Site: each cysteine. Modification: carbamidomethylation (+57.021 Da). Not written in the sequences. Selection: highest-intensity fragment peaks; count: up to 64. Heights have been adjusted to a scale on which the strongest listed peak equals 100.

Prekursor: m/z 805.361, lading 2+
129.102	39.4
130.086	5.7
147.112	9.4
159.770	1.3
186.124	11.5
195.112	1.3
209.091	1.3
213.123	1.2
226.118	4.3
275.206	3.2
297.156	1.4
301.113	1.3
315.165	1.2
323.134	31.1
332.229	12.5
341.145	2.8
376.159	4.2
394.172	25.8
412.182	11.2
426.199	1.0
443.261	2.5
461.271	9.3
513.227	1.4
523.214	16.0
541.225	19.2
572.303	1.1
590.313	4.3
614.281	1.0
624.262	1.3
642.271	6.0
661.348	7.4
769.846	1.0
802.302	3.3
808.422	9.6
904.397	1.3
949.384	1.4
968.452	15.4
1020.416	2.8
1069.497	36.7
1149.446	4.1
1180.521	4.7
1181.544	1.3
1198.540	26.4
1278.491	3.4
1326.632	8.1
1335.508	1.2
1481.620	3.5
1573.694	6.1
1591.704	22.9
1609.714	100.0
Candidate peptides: {"AD[Dehydrated]DKETCFAEEGKK": 0.45, "ADD[Dehydrated]KETCFAEEGKK": 0.45}
Neutral mass: 1608.707 Da
Assigned peaks (top candidate): {"129.10": "y1-H2O", "130.09": "y1-NH3", "147.11": "y1", "186.12": "internal GK", "275.21": "y2", "297.16": "internal EGK-H2O", "315.17": "internal EGK", "332.23": "y3", "341.15": "internal D[Dehydrated]DK", "394.17": "b4-H2O", "412.18": "b4", "443.26": "y4-H2O", "461.27": "y4", "513.23": "a5", "523.21": "b5-H2O", "541.23": "b5", "572.30": "y5-H2O", "590.31": "y5", "614.28": "a6", "624.26": "b6-H2O", "642.27": "b6", "661.35": "y6", "769.85": "y13^2+", "802.30": "b7", "808.42": "y7", "968.45": "y8", "1020.42": "b9", "1069.50": "y9", "1149.45": "b10", "1180.52": "y10-H2O", "1198.54": "y10", "1278.49": "b11", "1326.63": "y11", "1335.51": "b12", "1609.71": "p"}

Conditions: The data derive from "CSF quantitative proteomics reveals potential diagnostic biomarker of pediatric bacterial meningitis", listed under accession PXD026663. The sample was taken from Homo sapiens. Recorded for this sample: material: cerebrospinal fluid. Enzyme used for proteolysis: trypsin. MS used: Q Exactive. Multiply charged fragments may be listed at their singly charged m/z, since the data were charge-deconvoluted.